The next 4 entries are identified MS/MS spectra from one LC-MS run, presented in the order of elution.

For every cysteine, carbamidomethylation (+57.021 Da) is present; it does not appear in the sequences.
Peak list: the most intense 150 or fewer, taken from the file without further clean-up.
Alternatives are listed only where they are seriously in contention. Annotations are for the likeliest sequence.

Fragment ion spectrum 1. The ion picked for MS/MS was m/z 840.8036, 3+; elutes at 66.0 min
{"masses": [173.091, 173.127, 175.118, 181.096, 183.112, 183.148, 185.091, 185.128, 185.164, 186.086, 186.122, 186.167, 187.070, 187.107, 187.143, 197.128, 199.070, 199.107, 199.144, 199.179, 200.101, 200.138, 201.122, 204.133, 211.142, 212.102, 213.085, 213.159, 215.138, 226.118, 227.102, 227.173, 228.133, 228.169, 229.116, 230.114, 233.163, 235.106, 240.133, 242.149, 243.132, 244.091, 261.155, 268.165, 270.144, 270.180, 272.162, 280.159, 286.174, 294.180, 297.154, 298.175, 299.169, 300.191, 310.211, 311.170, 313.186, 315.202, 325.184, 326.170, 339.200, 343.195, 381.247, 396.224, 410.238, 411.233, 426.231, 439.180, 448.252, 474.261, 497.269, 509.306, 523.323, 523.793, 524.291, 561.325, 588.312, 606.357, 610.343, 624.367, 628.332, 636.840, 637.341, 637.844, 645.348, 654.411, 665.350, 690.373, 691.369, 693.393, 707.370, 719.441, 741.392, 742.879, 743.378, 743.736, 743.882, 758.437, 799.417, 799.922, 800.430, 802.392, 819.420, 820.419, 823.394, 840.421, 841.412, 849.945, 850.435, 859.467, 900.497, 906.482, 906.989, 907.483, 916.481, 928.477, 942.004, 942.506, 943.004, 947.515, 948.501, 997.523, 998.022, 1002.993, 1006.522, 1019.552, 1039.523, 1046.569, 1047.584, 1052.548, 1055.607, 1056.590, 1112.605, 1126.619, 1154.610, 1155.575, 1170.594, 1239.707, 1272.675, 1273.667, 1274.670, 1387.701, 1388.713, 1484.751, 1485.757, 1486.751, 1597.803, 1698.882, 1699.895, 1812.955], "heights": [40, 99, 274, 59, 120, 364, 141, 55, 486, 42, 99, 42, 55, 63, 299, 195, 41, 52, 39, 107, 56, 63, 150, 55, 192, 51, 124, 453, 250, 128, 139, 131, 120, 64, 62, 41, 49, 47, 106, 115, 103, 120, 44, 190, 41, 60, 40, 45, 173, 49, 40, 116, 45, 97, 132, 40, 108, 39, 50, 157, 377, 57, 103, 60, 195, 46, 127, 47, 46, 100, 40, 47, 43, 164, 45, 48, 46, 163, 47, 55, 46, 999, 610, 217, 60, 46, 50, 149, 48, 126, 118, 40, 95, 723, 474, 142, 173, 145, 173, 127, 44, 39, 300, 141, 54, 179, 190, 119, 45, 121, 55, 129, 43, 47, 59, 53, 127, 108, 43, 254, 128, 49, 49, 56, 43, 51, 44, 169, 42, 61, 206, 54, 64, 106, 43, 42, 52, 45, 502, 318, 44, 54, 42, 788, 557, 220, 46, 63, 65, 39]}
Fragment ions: y1 at 175.118; y4 at 448.252; y6 at 690.373; y7 at 819.420; y8 at 947.515; y8^2 at 474.261; y9 at 1046.569; y9^2 at 523.793; y10^2 at 588.312; y11 at 1272.675; y11^2 at 636.840; y12 at 1387.701; y13 at 1484.751; y13^2 at 742.879; y14^2 at 799.417; y15 at 1698.882; y15^2 at 849.945; y16^2 at 906.482; y17^2 at 942.004; y21^2 at 1154.610; b2 at 213.159; b3 at 300.191; y5-H2O^2 at 272.162; y7-NH3 at 802.392; y11-NH3^2 at 628.332; y18-NH3^2 at 997.523; a2 at 185.164; int. TA at 173.091; int. PL-CO at 183.148; int. SP at 185.091; int. AL at 185.128; int. VS at 187.107; int. LT-CO at 187.143; int. LT-H2O at 197.128; int. PE-CO at 199.107; int. QA at 200.101; int. EV-CO at 201.122; int. PL at 211.142; int. PD at 213.085; int. LT at 215.138; int. PE at 227.102; int. VK at 228.169; int. EV at 229.116; int. LQ at 242.149; int. EI at 243.132; int. ALT-H2O at 268.165; int. ALT at 286.174; int. SPL at 298.175; int. LQA at 313.186; int. IPD at 326.170; int. PLQ at 339.200; int. PLQA at 410.238; int. SPLQ at 426.231; int. PDPE at 439.180; int. PLQAL at 523.323; int. PLQALT at 624.367; a2 iso1 at 186.167; y9^2 iso1 at 524.291; y11^2 iso1 at 637.341; y11^2 iso2 at 637.844; y13^2 iso1 at 743.378; y13^2 iso2 at 743.882; y14^2 iso1 at 799.922; y14^2 iso2 at 800.430; y7 iso1 at 820.419; y16^2 iso1 at 906.989; y16^2 iso2 at 907.483; y17^2 iso1 at 942.506; y17^2 iso2 at 943.004; y18-NH3^2 iso1 at 998.022; y12 iso1 at 1388.713; y13 iso1 at 1485.757; y13 iso2 at 1486.751; y15 iso1 at 1699.895
Candidate: IVSPLQALTIPDPEVKEEITTAR (99%)
Species: Phaeodactylum tricornutum

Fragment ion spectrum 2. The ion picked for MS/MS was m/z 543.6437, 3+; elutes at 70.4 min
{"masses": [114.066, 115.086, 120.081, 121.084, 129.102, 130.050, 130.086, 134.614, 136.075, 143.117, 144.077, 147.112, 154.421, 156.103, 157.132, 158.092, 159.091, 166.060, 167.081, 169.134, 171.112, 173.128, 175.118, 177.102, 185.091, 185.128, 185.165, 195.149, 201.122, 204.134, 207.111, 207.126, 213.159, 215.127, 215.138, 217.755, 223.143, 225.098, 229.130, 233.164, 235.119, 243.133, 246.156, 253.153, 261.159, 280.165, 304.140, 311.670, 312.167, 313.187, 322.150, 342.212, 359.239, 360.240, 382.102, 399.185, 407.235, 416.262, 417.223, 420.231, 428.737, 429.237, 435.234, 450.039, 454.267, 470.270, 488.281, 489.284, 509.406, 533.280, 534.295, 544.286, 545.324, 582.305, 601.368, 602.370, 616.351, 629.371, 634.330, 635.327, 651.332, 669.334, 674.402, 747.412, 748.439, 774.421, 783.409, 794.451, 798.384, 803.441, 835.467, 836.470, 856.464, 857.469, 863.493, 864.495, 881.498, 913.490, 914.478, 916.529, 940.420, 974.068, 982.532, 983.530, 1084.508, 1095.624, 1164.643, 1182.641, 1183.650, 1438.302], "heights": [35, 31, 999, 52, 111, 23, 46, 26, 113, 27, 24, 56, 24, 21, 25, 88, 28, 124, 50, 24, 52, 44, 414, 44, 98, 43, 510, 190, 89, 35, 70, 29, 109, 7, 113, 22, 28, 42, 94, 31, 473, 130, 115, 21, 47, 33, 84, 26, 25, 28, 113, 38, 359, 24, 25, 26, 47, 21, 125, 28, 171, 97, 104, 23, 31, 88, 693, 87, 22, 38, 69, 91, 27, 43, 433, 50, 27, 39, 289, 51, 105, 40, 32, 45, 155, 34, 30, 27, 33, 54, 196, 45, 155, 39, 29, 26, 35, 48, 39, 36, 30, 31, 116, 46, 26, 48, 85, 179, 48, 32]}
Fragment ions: y1 at 175.118; y2 at 246.156; y3 at 359.239; y4 at 488.281; y5 at 601.368; y6 at 748.439; y7 at 835.467; y8 at 982.532; y9 at 1095.624; y10 at 1182.641; b2 at 213.159; b5 at 534.295; b7 at 794.451; b8 at 881.498; y1-NH3 at 158.092; y2-NH3 at 229.130; y3-NH3 at 342.212; y4-H2O at 470.270; y10-H2O at 1164.643; b2-H2O at 195.149; b4-H2O^2 at 215.138; b6-H2O at 629.371; a2 at 185.165; int. IA-CO at 157.132; int. SI-CO at 173.128; int. IA at 185.128; int. SI at 201.122; int. HS at 225.098; int. IF-CO at 233.164; int. PH at 235.119; int. LE at 243.133; int. IF at 261.159; int. PHS-H2O at 304.140; int. PHS at 322.150; int. PHSI at 435.234; int. PHSIF at 582.305; int. PHSIFS at 669.334; imm. F at 120.081; imm. F iso1 at 121.084; y3 iso1 at 360.240; y4 iso1 at 489.284; y5 iso1 at 602.370; y7 iso1 at 836.470; y8 iso1 at 983.530; y10 iso1 at 1183.650
Candidate: LVPHSIFSFLEIAR (99%)
Species: Phaeodactylum tricornutum

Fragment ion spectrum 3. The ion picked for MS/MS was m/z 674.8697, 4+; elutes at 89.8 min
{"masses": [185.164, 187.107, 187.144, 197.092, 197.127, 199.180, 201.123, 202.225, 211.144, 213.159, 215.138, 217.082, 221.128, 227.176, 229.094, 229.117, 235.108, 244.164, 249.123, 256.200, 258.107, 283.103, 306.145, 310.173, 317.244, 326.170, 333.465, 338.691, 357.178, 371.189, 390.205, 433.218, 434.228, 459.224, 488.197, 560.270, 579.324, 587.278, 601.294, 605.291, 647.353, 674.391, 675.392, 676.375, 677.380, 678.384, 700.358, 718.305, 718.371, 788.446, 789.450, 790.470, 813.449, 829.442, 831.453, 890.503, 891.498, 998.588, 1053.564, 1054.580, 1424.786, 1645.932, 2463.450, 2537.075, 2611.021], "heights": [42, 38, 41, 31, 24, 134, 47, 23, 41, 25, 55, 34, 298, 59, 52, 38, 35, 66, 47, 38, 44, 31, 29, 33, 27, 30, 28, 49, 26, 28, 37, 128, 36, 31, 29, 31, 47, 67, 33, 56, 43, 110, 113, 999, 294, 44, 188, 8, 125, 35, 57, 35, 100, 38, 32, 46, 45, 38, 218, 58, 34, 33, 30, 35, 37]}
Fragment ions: y2 at 244.164; y5 at 579.324; y6^2 at 338.691; y7 at 789.450; y8 at 890.503; y9 at 1053.564; b2 at 249.123; b3 at 306.145; b6 at 605.291; b7 at 718.371; b8 at 831.453; b6-H2O at 587.278; b7-H2O at 700.358; b8-H2O at 813.449; a2 at 221.128; int. VL-CO at 185.164; int. LT-CO at 187.144; int. LT-H2O at 197.127; int. LL-CO at 199.180; int. EV-CO at 201.123; int. LP at 211.144; int. VL at 213.159; int. LT at 215.138; int. TD at 217.082; int. LL at 227.176; int. EV at 229.117; int. GAE at 258.107; int. VDGV at 371.189; int. PPTH at 433.218; y8 iso1 at 891.498
Candidate: TFGAEVLLLLTDVDGVYTLPPTHPK (90%)
Species: Phaeodactylum tricornutum

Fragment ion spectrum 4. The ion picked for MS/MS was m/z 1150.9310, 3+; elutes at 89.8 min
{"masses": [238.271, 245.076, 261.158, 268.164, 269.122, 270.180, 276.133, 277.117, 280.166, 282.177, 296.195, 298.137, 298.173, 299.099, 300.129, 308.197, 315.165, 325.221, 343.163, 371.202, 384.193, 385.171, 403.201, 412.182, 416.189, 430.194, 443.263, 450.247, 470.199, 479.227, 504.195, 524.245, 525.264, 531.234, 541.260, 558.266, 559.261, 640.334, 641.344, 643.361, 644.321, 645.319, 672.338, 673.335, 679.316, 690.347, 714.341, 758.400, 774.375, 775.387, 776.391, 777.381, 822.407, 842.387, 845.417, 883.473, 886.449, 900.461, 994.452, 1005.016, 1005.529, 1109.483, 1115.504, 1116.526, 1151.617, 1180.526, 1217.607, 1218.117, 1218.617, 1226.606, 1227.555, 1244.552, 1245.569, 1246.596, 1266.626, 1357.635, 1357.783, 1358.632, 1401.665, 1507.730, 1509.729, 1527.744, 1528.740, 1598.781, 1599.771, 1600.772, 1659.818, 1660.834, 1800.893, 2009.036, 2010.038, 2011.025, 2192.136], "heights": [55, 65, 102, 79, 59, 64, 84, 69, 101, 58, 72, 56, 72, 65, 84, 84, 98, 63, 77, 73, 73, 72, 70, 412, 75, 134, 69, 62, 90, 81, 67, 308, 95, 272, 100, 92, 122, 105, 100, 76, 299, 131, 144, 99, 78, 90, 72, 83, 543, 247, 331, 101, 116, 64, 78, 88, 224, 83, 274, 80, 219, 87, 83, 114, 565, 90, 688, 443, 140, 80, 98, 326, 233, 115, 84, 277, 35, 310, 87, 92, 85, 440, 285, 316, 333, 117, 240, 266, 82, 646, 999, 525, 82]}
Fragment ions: y3 at 371.202; y4 at 531.234; y5 at 644.321; y7 at 886.449; y9 at 1115.504; y9^2 at 558.266; y10 at 1244.552; y11 at 1357.635; y11^2 at 679.316; y13 at 1527.744; y14 at 1598.781; y18 at 2009.036; y18^2 at 1005.016; b3 at 343.163; b4 at 430.194; b6 at 690.347; y10-NH3 at 1227.555; y13-H2O at 1509.729; y23-NH3^2 at 1266.626; y30-NH3^2 at 1660.834; b4-H2O at 412.182; b5-H2O at 525.264; b6-H2O at 672.338; a3 at 315.165; int. PIS-H2O at 280.166; int. PIS at 298.173; int. ANN at 300.129; y5 iso1 at 645.319; b6-H2O iso1 at 673.335; y11 iso1 at 1358.632; y13 iso1 at 1528.740; y14 iso1 at 1599.771; y14 iso2 at 1600.772; y18 iso1 at 2010.038; y18 iso2 at 2011.025
Candidate: LDNSIFLVQANNIPISIAGIIENDEIICHSK (90%)
Species: Phaeodactylum tricornutum

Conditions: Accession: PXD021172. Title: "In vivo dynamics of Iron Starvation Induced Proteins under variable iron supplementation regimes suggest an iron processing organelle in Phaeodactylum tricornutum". Organism of origin: Phaeodactylum tricornutum. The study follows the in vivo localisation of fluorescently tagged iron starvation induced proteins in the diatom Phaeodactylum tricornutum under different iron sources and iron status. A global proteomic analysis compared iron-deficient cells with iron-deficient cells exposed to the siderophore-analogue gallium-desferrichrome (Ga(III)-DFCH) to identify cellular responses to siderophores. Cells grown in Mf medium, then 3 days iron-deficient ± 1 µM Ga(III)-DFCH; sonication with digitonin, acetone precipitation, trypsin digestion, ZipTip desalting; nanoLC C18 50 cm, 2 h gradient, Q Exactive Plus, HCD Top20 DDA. Sample details: material: cells. Cleavage enzyme: trypsin. Measured on Q Exactive Plus.